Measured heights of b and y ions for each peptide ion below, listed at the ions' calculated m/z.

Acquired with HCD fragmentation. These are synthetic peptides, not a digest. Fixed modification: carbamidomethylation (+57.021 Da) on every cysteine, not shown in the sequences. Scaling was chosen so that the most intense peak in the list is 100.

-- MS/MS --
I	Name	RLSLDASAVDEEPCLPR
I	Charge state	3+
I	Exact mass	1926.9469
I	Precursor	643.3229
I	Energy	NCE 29
> 175.119; 5 = y1
> 272.172; 22 = y2
> 321.673; 33 = y5²⁺
> 372.206; 4 = b7²⁺
> 385.256; 5 = y3
> 407.725; 4 = b8²⁺
> 457.259; 5 = b9²⁺
> 470.309; 4 = b4
> 514.772; 2 = b10²⁺
> 545.286; 7 = y4
> 585.336; 11 = b5
> 642.339; 100 = y5
> 656.373; 13 = b6
> 743.405; 18 = b7
> 771.382; 18 = y6
> 814.442; 65 = b8
> 900.424; 16 = y7
> 913.510; 25 = b9
> 1015.451; 35 = y8
> 1028.537; 16 = b10
> 1114.520; 5 = y9
> 1157.580; 9 = b11
> 1286.622; 9 = b12

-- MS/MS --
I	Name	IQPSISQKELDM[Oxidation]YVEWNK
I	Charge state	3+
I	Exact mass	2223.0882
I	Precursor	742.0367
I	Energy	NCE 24
> 242.150; 26 = b2
> 261.156; 1 = y2
> 447.235; 2 = y3
> 576.278; 2 = y4
> 675.346; 1 = y5
> 843.396; 4 = y13²⁺
> 899.938; 2 = y14²⁺
> 943.454; 3 = y15²⁺
> 985.445; 3 = y7
> 991.980; 100 = y16²⁺

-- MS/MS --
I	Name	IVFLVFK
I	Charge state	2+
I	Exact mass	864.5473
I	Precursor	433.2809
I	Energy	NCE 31
> 147.113; 13 = y1
> 213.160; 29 = b2
> 294.181; 55 = y2
> 360.228; 37 = b3
> 393.250; 25 = y3
> 506.334; 13 = y4
> 653.402; 100 = y5
> 752.471; 36 = y6

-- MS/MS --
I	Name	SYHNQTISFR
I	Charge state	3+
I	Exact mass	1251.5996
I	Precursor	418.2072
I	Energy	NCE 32
> 175.119; 22 = y1
> 205.113; 1 = y3²⁺
> 251.103; 1 = b2
> 315.635; 1 = b5²⁺
> 322.187; 11 = y2
> 366.159; 3 = b6²⁺
> 388.162; 10 = b3
> 409.219; 100 = y3
> 501.759; 2 = y8²⁺
> 502.204; 9 = b4
> 522.303; 37 = y4
> 623.351; 8 = y5
> 630.263; 7 = b5
> 731.311; 6 = b6
> 865.453; 2 = y7

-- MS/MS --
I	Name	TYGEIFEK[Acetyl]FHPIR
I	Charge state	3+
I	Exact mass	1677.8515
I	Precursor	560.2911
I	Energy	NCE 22
> 265.118; 18 = b2
> 322.140; 3 = b3
> 385.256; 4 = y3
> 451.182; 4 = b4
> 484.769; 2 = y7²⁺
> 522.315; 2 = y4
> 558.303; 14 = y8²⁺
> 564.266; 2 = b5
> 614.846; 14 = y9²⁺
> 669.383; 1 = y5
> 679.367; 5 = y10²⁺
> 707.878; 100 = y11²⁺
> 789.409; 5 = y12²⁺
> 839.489; 1 = y6

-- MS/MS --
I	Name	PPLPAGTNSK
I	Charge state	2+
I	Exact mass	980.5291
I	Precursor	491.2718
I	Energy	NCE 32
> 147.113; 11 = y1
> 195.113; 12 = b2
> 234.145; 9 = y2
> 308.197; 20 = b3
> 337.677; 34 = y7²⁺
> 348.188; 4 = y3
> 394.219; 2 = y8²⁺
> 442.745; 10 = y9²⁺
> 476.287; 3 = b5
> 506.257; 7 = y5
> 533.308; 2 = b6
> 577.294; 8 = y6
> 634.356; 4 = b7
> 674.347; 100 = y7
> 748.399; 7 = b8
> 787.431; 16 = y8
> 835.431; 4 = b9
> 884.484; 28 = y9